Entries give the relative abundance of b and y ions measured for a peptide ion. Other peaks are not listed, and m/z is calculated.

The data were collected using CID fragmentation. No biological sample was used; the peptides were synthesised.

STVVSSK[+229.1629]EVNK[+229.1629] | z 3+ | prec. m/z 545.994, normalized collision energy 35
288.16=5 = b_3
295.20=1 = y_3++
376.28=21 = y_1
387.22=10 = b_4
459.78=13 = b_7++
474.26=7 = b_5
490.32=100 = y_2
524.30=71 = b_8++
538.35=7 = y_5++
561.29=3 = b_6
573.83=76 = b_9++
581.86=17 = y_6++
589.39=21 = y_3
625.38=41 = y_7++
630.85=5 = b_10++
674.91=12 = y_8++
718.43=28 = y_4
724.45=4 = y_9++
918.55=2 = b_7

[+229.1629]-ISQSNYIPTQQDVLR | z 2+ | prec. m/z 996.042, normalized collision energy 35
343.25=8 = b_1
387.27=11 = y_3
430.29=5 = b_2
502.30=3 = y_4
558.34=7 = b_3
630.36=3 = y_5
645.38=5 = b_4
758.42=3 = y_6
759.42=17 = b_5
859.46=3 = y_7
922.48=50 = b_6
956.52=100 = y_8
1035.57=75 = b_7
1069.60=16 = y_9
1232.66=10 = y_10
1233.67=6 = b_9
1346.71=9 = y_11
1361.73=3 = b_10
1433.74=13 = y_12
1489.78=2 = b_11
1561.80=4 = y_13
1604.81=13 = b_12
1648.83=27 = y_14
1703.88=2 = b_13
1816.96=7 = b_14

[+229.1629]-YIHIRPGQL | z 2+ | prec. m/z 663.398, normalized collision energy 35
317.18=2 = y_3
378.73=3 = b_4++
393.23=79 = b_1
410.74=3 = y_7++
414.23=31 = y_4
456.78=55 = b_5++
467.29=2 = y_8++
505.31=11 = b_6++
506.32=66 = b_2
533.82=21 = b_7++
570.34=35 = y_5
597.85=69 = b_8++
643.38=63 = b_3
683.42=37 = y_6
756.46=37 = b_4
820.48=100 = y_7
912.56=27 = b_5
933.56=79 = y_8

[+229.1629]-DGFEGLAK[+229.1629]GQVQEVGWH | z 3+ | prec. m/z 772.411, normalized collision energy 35
342.16=4 = y_2
345.20=9 = b_1
399.18=8 = y_3
498.25=5 = y_4
549.29=1 = b_3
627.29=4 = y_5
638.87=20 = b_8++
667.38=5 = b_9++
678.33=7 = b_4
698.88=3 = y_10++
731.41=32 = b_10++
734.40=2 = y_11++
735.35=8 = b_5
755.35=7 = y_6
780.94=12 = b_11++
819.45=9 = y_13++
844.97=24 = b_12++
848.44=4 = b_6
854.42=3 = y_7
883.97=2 = y_14++
909.49=66 = b_13++
919.47=4 = b_7
957.51=2 = y_15++
959.03=51 = b_14++
986.02=5 = y_16++
987.54=100 = b_15++
1039.50=4 = y_9
1080.58=75 = b_16++

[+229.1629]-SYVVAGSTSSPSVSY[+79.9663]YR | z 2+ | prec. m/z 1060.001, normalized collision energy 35
317.20=7 = b_1
338.18=2 = y_2
480.27=51 = b_2
579.33=91 = b_3
581.21=7 = y_3
668.24=30 = y_4
678.40=100 = b_4
721.30=4 = y_13++
749.44=76 = b_5
767.31=11 = y_5
806.46=35 = b_6
854.34=22 = y_6
893.49=33 = b_7
951.40=97 = y_7
994.54=21 = b_8
1038.43=29 = y_8
1081.57=17 = b_9
1125.46=30 = y_9
1168.60=34 = b_10
1226.51=26 = y_10
1265.66=5 = b_11
1313.54=20 = y_11
1352.69=24 = b_12
1370.56=59 = y_12
1441.60=54 = y_13
1451.76=14 = b_13
1538.79=4 = b_14
1540.67=37 = y_14
1639.74=11 = y_15
1781.82=1 = b_15
1802.80=8 = y_16
1944.88=7 = b_16

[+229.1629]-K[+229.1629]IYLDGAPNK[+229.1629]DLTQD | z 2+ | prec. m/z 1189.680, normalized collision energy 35
587.43=11 = b_1
700.51=6 = b_2
701.85=2 = y_11++
863.58=8 = b_3
894.55=7 = b_10++
948.52=5 = y_6
952.07=59 = b_11++
976.66=7 = b_4
1008.61=14 = b_12++
1059.13=10 = b_13++
1062.56=2 = y_7
1091.69=100 = b_5
1123.16=22 = b_14++
1148.71=7 = b_6
1159.62=24 = y_8
1219.75=13 = b_7
1230.65=1 = y_9
1287.67=66 = y_10
1316.80=1 = b_8
1402.70=5 = y_11
1430.84=2 = b_9
1515.79=3 = y_12
1678.85=5 = y_13
1791.93=3 = y_14